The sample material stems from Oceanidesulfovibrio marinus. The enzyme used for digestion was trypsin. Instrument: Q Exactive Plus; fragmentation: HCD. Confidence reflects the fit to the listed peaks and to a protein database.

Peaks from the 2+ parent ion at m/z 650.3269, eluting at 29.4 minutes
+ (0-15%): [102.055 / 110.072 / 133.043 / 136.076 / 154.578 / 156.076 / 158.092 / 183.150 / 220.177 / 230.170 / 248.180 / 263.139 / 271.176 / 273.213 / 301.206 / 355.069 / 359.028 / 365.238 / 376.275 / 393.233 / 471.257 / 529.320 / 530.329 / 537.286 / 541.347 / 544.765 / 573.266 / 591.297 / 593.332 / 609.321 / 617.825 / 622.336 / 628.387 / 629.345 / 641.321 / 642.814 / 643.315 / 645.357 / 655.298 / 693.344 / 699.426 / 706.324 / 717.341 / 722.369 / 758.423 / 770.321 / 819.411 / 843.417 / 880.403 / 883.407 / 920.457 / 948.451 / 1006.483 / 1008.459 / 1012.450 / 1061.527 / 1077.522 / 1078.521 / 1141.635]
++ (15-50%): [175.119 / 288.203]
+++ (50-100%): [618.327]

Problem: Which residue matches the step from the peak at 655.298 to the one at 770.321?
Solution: The observed gap, 115.023, agrees with the residue mass of aspartate (D), 115.027.

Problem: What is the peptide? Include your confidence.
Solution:
* (tmt)-YM(ox)DDLEIR (0.99)

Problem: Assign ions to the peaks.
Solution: {"imm(E)": 102.06, "imm(Y)": 136.08, "y1-NH3": 158.09, "y1": 175.12, "intact tag": 230.17, "y2-NH3": 271.18, "y2": 288.20, "a1": 365.24, "b1": 393.23, "y4": 530.33, "b3-CH4SO": 591.30, "p-CH4SO++": 618.33, "p-H2O++": 641.32, "y5": 645.36, "b3": 655.30, "b4-CH4SO": 706.32, "b4": 770.32, "b5-CH4SO": 819.41, "y7-CH4SO": 843.42, "b5": 883.41, "b6-CH4SO": 948.45, "b6": 1012.45}